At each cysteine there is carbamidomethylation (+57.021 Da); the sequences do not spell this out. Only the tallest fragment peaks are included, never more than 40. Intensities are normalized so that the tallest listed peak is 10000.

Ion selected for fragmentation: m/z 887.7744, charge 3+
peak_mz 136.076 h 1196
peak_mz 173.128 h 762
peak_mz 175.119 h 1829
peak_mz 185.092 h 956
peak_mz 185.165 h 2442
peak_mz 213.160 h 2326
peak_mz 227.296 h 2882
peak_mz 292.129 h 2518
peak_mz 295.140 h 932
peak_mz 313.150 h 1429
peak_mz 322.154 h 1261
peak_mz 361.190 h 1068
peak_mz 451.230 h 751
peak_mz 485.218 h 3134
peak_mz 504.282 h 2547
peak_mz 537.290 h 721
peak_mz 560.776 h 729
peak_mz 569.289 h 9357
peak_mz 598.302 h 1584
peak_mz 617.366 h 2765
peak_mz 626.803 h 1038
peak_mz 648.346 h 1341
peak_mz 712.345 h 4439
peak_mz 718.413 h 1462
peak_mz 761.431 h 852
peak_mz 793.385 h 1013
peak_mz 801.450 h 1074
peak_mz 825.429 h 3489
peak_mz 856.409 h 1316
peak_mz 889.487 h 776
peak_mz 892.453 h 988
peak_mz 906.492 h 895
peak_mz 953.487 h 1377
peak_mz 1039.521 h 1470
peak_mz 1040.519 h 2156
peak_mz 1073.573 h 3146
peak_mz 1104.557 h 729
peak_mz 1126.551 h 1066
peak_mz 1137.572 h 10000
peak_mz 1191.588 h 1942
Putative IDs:
* LVYQITTSSESLSDPSQLNLYM(+15.99)R (confidence 0.99)
Modifications: oxidation on M22
Monoisotopic mass: 2660.3003 Da
Cleavages seen: 15 of 22
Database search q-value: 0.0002
Source protein: MAM domain-containing protein 2 (MAMDC2, Q7Z304)
Organism: Homo sapiens
Neutral mass: 2660.301 Da
Order not shown by the fragments: L1-V2, Y3-Q4, T7-S8, S9-S13
Assignments: 175.12: y1; 322.15: y2; 485.22: y3; 598.30: y4; 712.35: y5; 825.43: y6; 953.49: y7; 1040.52: y8; 1137.57: y9; 569.29: y9^2+; 626.80: y10^2+; 213.16: b2; 504.28: b4; 617.37: b5; 718.41: b6; 906.49: b8; 648.35: y5-CH4SO; 761.43: y6-CH4SO; 889.49: y7-CH4SO; 1073.57: y9-CH4SO; 537.29: y9-CH4SO^2+; 560.78: y9-NH3^2+; 801.45: b7-H2O; 1104.56: b10-H2O; 1191.59: b11-H2O; 185.17: a2; 185.09: int. PS; 292.13: int. YQ; 295.14: int. PSQ-H2O; 313.15: int. PSQ; 136.08: imm Y

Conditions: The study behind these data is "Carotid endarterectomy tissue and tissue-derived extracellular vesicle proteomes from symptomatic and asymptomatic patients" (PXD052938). Species: Homo sapiens. Protease used: trypsin. Instrument: Orbitrap Exploris 480 (fragmentation by HCD).